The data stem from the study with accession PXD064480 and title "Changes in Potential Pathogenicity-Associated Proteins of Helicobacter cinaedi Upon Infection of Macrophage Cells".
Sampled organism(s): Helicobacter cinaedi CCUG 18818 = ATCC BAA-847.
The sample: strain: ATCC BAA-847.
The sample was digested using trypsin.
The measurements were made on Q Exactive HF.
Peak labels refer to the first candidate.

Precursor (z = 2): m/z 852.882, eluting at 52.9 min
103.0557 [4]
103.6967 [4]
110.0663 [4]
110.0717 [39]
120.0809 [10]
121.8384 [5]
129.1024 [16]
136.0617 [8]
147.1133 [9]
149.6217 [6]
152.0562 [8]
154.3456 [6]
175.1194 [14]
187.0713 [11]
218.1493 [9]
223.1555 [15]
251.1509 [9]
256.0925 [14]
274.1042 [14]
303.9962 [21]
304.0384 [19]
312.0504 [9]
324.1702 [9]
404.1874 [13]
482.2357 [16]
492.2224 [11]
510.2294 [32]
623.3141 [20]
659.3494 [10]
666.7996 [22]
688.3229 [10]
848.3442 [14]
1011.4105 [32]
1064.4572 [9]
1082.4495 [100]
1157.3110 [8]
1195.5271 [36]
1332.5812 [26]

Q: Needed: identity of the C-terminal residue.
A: It is arginine (R).

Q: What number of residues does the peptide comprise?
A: Residue count: 15.

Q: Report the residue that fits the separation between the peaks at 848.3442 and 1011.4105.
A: The peaks are 163.0663 apart, matching tyrosine (Y) with residue mass 163.0633.

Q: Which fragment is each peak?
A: 175.1194 (y1 +R), 404.1874 (y4 +GGD), 688.3229 (y6 +HF), 848.3442 (y7 +C(cam)), 1011.4105 (y8 +Y), 1082.4495 (y9 +A), 1195.5271 (y10 +I), 1332.5812 (y11 +H), 666.7996 (y11++), 187.0713 (b2 +GE), 274.1042 (b3 +S), 510.2294 (b5 +VH), 623.3141 (b6 +I), 256.0925 (b3-H2O), 492.2224 (b5-H2O), 482.2357 (a5), 223.1555 (int HI-CO), 251.1509 (int HI), 110.0717 (imm. H), 120.0809 (imm. F)

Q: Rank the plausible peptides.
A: {"GESVHIAYC(cam)HFGGDR": 0.99}

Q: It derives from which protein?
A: Competence/damage-inducible domain protein CinA (HCBAA847_0204, A0AAI8MKW9), residues 135 to 149.

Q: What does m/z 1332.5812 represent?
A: Ion: y11. m/z: 1332.5812. Corresponds to the last 11 residues (HIAYCHFGGDR), charge 1+.